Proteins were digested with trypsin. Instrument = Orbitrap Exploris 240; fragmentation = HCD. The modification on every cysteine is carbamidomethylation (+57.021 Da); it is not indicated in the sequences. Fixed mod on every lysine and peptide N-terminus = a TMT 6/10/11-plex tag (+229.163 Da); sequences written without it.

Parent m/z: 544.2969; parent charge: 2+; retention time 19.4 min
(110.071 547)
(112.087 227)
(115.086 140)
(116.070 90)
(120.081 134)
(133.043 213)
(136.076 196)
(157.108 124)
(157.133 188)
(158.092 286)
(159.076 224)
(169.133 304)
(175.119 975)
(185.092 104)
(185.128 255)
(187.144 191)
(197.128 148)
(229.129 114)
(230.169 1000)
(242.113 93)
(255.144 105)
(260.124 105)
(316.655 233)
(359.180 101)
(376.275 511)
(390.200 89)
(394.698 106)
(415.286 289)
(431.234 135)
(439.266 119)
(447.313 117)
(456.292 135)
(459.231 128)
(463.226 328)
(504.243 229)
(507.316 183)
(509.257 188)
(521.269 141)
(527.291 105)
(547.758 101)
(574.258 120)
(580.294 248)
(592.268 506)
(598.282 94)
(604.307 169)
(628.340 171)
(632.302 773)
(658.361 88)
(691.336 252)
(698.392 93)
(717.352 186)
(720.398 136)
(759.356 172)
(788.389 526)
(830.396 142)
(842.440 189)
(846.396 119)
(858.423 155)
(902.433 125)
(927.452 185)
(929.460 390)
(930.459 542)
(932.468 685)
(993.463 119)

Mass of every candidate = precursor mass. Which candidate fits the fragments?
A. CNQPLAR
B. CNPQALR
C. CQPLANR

Result: A, CNQPLAR. The b and y ions that match come to 7 for A, 4 for B and 3 for C.

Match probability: 99%
Peaks accounted for:
230.169,cleaved tag
175.119,y1
632.302,b3
158.092,y1-NH3
504.243,b2
112.087,imm R-NH3
133.043,imm C(cam)
842.440,b5
604.307,a3
456.292,y4
157.108,y1-H2O
439.266,y4-NH3
229.129,y2-NH3
698.392,y6
390.200,b1